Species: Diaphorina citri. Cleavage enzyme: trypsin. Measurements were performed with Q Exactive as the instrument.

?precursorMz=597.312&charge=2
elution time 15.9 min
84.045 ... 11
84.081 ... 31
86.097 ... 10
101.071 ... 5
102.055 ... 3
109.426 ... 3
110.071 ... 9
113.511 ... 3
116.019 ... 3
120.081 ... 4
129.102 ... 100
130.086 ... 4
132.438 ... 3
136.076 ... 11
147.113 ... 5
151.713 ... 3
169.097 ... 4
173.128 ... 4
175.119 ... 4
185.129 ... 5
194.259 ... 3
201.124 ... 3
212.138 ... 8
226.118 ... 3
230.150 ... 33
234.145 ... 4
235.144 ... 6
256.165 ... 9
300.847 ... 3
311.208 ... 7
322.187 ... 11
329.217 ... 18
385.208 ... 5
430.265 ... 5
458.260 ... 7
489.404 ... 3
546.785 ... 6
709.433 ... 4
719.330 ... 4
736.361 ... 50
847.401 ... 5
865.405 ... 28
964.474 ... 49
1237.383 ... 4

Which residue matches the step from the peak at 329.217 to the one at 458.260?
Delta = 129.043; match: glutamate (E) (residue mass 129.043).

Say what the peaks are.
y1 at 175.119; y2 at 322.187; y6 at 736.361; y7 at 865.405; y8 at 964.474; y9(2+) at 546.785; b2 at 230.150; b3 at 329.217; b4 at 458.260; y6-17 at 719.330; b2-18 at 212.138; b3-18 at 311.208; a4 at 430.265; Imm-E-18 at 84.045; Imm-K-17 at 84.081; Imm-E at 102.055; Imm-F at 120.081

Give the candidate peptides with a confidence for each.
TKVEPTSEFR
Reliability: near certain